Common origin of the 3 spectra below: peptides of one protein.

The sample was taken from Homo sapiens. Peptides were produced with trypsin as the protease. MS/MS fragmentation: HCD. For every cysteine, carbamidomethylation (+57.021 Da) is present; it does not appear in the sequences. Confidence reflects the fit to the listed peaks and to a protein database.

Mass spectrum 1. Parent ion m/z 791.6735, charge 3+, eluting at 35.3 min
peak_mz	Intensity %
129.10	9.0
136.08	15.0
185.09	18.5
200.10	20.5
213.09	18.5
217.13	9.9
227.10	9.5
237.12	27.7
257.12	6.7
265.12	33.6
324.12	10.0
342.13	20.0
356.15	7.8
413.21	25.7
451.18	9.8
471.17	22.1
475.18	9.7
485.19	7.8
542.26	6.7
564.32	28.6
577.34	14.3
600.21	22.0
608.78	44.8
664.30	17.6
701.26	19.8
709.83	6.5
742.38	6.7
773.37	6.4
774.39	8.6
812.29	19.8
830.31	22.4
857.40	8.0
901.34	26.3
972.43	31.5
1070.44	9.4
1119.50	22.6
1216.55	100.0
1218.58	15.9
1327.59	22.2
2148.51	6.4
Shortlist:
1. DPEEETEAQQPFDDSLEHEK - fairly confident, 90%
2. PDEEETEAQQPFDDSLEHEK - doubtful, 10%
The order of two neighbouring residues is in doubt.
Peak annotations (top candidate): 129.10 y1-H2O, 185.09 a2, 200.10 int AQ, 213.09 b2, 227.10 int PE, 257.12 int QQ, 324.12 b3-H2O, 342.13 b3, 356.15 int PEE, 413.21 y3, 471.17 b4, 475.18 int PFDD, 485.19 int PEEE, 542.26 y4, 600.21 b5, 608.78 y10++, 664.30 y11-NH3++, 701.26 b6, 742.38 y6, 812.29 b7-H2O, 830.31 b7, 857.40 y7, 901.34 b8, 972.43 y8, 1119.50 y9, 1216.55 y10, 1327.59 y11-NH3

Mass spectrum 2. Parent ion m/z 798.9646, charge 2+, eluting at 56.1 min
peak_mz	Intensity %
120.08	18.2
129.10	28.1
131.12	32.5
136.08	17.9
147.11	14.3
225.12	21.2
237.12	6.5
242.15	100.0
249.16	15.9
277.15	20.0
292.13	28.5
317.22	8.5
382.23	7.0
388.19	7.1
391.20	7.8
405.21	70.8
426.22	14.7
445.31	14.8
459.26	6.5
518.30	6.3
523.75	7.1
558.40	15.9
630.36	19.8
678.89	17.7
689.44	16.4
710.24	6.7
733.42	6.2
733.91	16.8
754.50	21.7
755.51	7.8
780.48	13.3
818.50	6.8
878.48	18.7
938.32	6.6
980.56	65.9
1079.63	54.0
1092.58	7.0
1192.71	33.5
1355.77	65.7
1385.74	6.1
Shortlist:
1. IQYLVYQMLKGLK - confident, 99%
Peak annotations: 129.10 y1-H2O, 136.08 immonium Y, 147.11 y1, 225.12 b2-NH3, 242.15 b2, 249.16 int YL-CO, 277.15 int YL, 292.13 int QY, 317.22 y3, 388.19 b3-NH3, 391.20 int VYQ, 405.21 b3, 445.31 y4, 518.30 b4, 558.40 y5, 689.44 y6, 733.91 y12-NH3++, 980.56 y8, 1079.63 y9, 1192.71 y10, 1355.77 y11

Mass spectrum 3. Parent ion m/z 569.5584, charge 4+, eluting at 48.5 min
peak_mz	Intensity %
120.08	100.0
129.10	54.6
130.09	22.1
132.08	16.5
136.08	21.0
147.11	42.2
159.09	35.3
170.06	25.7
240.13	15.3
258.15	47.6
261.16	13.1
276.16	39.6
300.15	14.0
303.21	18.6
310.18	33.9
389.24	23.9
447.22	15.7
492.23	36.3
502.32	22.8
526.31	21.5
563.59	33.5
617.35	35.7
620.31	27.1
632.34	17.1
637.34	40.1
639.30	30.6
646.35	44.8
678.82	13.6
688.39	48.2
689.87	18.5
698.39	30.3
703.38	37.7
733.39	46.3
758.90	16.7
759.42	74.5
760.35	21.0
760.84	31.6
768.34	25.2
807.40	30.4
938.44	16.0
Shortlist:
1. KDFTQLFPRASPQAADLLEK - confident, 99%
Peak annotations: 120.08 immonium F, 129.10 y1-H2O, 130.09 y1-NH3, 147.11 y1, 258.15 y2-H2O, 261.16 int LF, 276.16 y2, 300.15 int ADL, 389.24 y3, 502.32 y4, 617.35 y5, 620.31 b5, 637.34 b11-H2O++, 646.35 b11++, 688.39 y6, 689.87 y13-NH3++, 698.39 y13++, 733.39 b6, 758.90 b13++, 759.42 y7

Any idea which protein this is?
Mitogen-activated protein kinase 13 (MAPK13, O15264).

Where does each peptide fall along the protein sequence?
IQYLVYQMLKGLK (127-139), KDFTQLFPRASPQAADLLEK (268-287), DPEEETEAQQPFDDSLEHEK (313-332).

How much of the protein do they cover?
In residues: 53 of 365, or 15%.